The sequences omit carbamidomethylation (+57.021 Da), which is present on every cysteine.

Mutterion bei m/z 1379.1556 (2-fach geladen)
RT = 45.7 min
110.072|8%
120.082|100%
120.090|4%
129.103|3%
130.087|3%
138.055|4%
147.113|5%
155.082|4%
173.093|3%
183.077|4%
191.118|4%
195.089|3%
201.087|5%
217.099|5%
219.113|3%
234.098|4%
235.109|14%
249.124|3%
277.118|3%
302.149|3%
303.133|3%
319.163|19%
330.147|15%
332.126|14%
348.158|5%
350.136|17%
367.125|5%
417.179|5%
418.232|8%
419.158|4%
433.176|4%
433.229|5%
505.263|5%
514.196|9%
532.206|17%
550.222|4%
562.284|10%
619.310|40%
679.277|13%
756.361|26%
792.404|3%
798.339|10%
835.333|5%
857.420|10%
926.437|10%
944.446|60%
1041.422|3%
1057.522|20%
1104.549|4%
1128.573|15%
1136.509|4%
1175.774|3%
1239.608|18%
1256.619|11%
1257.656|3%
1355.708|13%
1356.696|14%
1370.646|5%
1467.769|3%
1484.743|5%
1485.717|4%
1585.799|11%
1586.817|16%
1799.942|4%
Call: EAFSN(+0.98)FSSSTLTEVQAISTHGGSVGDK (99%)
Modified residues: deamidation on N5
Theoretical neutral mass: 2756.2777 Da
Precursor error: +6.9 ppm
Share of listed intensity explained: 82%
Species: Homo sapiens
Measured neutral mass: 2756.297 Da
Residues whose order the peaks leave open: E1-A2, S4-N5, F6-S9, T10-L11, G25-D26
Peak identities: 110.072 is imm(H) | 120.082 is imm(F) | 129.103 is y(1)-18 | 130.087 is y(1)-17 | 147.113 is y(1) | 173.093 is a(2) | 183.077 is b(2)-18 | 191.118 is int(AF-28) | 195.089 is int(HG) | 201.087 is b(2) | 217.099 is int(FS-18) | 219.113 is int(AF) | 235.109 is int(FS) | 319.163 is y(3) | 330.147 is b(3)-18 | 332.126 is int(FSN(+0.98)-18) | 348.158 is b(3) | 350.136 is int(FSN(+0.98)) | 417.179 is b(4)-18 | 418.232 is y(4) | 505.263 is y(5) | 532.206 is b(5)-18 | 550.222 is b(5) | 562.284 is y(6) | 619.310 is y(7) | 679.277 is b(6)-18 | 756.361 is y(8) | 857.420 is y(9) | 926.437 is y(10)-18 | 944.446 is y(10) | 1041.422 is b(10)-18 | 1057.522 is y(11) | 1104.549 is y(22)^2+ | 1128.573 is y(12) | 1239.608 is y(13)-17 | 1256.619 is y(13) | 1355.708 is y(14) | 1370.646 is precursor-17^2+ | 1484.743 is y(15) | 1585.799 is y(16) | 1799.942 is y(18)

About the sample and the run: Sample organism: Homo sapiens. The proteins were cleaved with trypsin. Peptide fragmentation: HCD.